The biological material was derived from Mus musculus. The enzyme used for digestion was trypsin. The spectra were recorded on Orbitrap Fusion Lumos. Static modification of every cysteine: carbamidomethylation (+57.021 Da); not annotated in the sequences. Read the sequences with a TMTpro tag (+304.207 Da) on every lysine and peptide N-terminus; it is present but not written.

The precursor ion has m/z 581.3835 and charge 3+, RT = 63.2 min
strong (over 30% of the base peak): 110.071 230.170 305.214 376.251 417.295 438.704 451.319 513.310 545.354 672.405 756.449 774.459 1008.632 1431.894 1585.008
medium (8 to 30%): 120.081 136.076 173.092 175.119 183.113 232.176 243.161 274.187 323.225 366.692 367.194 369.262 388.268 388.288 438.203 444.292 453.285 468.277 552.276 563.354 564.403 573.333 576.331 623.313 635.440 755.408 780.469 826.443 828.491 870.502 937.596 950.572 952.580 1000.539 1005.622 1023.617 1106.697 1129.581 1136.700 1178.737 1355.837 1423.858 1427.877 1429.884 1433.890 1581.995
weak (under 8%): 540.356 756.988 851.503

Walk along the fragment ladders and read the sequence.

The precursor at m/z 581.3835, charge 3+, has a neutral mass of 1741.129 Da.

y series, read from the C-terminus, starting from water plus a proton (19.018):
y1 451.319: +432.301 = K(+304.21)
y2 564.403: +113.084 = L/I
y3 635.440: +71.037 = A
y ion 1005.622: +370.182 = residues left unassigned
Gap between the last y ion and the whole peptide (MH+): 736.51 = K(+304.21) with the terminal +304.21

b ladder, read from the N-terminal end, beginning with a proton (1.007):
b ion 937.596: +936.589 = residues left unassigned
b ion 1008.632: +71.036 = A
b ion 1178.737: +170.105 = a gap that fits A + V, or G + L/I (order open)
From the end of the b ladder to the whole peptide (MH+, less water): 545.39 = a gap that fits K(+304.21) + L/I (order open)

The complement of y 1005.622 lies 200.07 from b 937.596: a gap that fits A + E (order open)
The complement of y 635.440 lies 99.07 from b 1008.632: V

Putting the steps together: K<gap 200.07>AVALK. This is not a full sequence. Any L could be I.

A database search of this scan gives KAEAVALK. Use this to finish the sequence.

The gap of 200.07 is AE, calculated 200.080.
Whole peptide: calculated 1741.128 Da, measured 1741.129.

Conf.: 99%
Fragment annotation: 305.214 (cleaved tag), 369.262 (b1^2), 451.319 (y1), 545.354 (b5-18^2), 564.403 (y2), 635.440 (y3), 937.596 (b3), 1005.622 (y7), 1008.632 (b4), 1178.737 (b6)